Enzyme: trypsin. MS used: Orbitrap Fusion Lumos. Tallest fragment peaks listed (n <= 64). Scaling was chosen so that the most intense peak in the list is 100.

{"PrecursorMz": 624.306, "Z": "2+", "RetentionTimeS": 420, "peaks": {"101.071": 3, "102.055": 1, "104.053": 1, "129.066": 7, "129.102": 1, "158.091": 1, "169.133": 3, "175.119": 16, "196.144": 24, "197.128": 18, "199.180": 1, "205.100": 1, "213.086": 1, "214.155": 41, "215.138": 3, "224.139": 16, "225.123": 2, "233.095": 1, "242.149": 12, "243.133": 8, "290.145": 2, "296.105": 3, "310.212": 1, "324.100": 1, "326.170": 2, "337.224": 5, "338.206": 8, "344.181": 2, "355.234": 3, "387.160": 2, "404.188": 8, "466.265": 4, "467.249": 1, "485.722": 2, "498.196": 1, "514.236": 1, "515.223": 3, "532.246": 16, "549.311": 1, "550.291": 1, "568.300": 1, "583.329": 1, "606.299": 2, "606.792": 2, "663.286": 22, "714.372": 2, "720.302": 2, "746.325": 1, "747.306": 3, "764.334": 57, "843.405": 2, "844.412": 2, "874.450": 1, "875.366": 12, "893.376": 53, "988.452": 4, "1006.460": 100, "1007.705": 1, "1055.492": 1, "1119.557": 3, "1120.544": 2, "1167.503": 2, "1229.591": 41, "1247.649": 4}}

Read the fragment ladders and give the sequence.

The neutral mass of the precursor (m/z 624.306, 2+) is 1246.597 Da.

The y-ion series, read from the C-terminus, with a start of 19.018 (water plus a proton):
y1 175.119: +156.101 = R
y2 290.145: +115.026 = D
y3 404.188: +114.043 = N
y4 532.246: +128.058 = Q
y5 663.286: +131.040 = M
y6 764.334: +101.048 = T
y7 893.376: +129.042 = E
y8 1006.460: +113.084 = L/I
From the last y ion up to MH+: 241.14 = maybe L/I + Q; order not shown

b ladder (N-terminus first), start = proton (1.007):
b2 242.149: +241.142 = maybe L/I + Q; order not shown
b3 355.234: +113.085 = L/I

From these steps alone: [241.142 Da]LETMQNDR. Leu and Ile weigh the same, so both are written L.

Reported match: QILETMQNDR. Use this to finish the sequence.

Gap 241.142 -> QI (241.143)
Peptide mass: 1246.598 Da (calculated).

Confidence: secure
Assignments: 175.119 [y1] | 290.145 [y2] | 404.188 [y3] | 532.246 [y4] | 663.286 [y5] | 764.334 [y6] | 893.376 [y7] | 1006.460 [y8] | 242.149 [b2] | 355.234 [b3] | 158.091 [y1-NH3] | 387.160 [y3-NH3] | 514.236 [y4-H2O] | 515.223 [y4-NH3] | 746.325 [y6-H2O] | 747.306 [y6-NH3] | 875.366 [y7-H2O] | 988.452 [y8-H2O] | 224.139 [b2-H2O] | 225.123 [b2-NH3] | 337.224 [b3-H2O] | 338.206 [b3-NH3] | 466.265 [b4-H2O] | 467.249 [b4-NH3] | 568.300 [b5-NH3] | 101.071 [a1] | 214.155 [a2] | 205.100 [internal-TM-CO] | 215.138 [internal-LE-CO] | 233.095 [internal-TM] | 243.133 [internal-LE] | 326.170 [internal-LET-H2O] | 344.181 [internal-LET] | 102.055 [immonium E] | 104.053 [immonium M]